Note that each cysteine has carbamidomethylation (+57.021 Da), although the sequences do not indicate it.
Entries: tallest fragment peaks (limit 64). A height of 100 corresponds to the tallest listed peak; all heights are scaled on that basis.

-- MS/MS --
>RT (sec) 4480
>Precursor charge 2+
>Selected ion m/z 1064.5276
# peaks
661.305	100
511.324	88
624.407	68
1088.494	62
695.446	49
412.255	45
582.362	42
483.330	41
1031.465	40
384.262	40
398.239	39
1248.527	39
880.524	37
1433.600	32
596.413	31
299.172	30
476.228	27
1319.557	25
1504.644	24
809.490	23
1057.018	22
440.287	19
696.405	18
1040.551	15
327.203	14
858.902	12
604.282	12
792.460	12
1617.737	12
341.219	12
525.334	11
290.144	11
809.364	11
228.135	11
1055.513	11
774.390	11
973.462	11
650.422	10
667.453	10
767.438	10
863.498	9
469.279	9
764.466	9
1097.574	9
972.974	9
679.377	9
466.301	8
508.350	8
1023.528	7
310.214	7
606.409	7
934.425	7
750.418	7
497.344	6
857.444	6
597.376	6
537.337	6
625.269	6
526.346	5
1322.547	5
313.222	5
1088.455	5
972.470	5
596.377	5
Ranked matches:
- AIGGIVLANACGPCIGQWDR	99%
Chemical formula: C91H146N28O27S2
Monoisotopic mass: 2127.0354 Da
Share of listed intensity explained: 80%
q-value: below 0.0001
Measured neutral mass: 2127.041 Da
Stretches of unproven order: A1-I2, D19-R20
Fragment ions:
IGG internal	228.135
y2	290.144
b4	299.172
GGIV internal	327.203
IGGI internal	341.219
a5	384.262
VLAN internal	398.239
b5	412.255
y3	476.228
a6	483.330
b6	511.324
a7	596.413
y4	604.282
b7	624.407
y5	661.305
a8	667.453
b8	695.446
y6	774.390
b9-NH3	792.460
y14++	809.364
b9	809.490
y15++	858.902
b10-NH3	863.498
b10	880.524
y7	934.425
y18++	972.470
y18++ isotope	972.974
b11-NH3	1023.528
y8	1031.465
b11	1040.551
prec-H2O++	1055.513
y9	1088.494
b12	1097.574
y10	1248.527
y11	1319.557
y12	1433.600
y13	1504.644
y14	1617.737

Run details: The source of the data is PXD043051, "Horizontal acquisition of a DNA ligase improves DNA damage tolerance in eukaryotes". The material is from Adineta vaga. Conditions of this sample: material: whole animal soluble protein extract. Proteins were subjected to digestion with trypsin. Recorded on timsTOF Pro.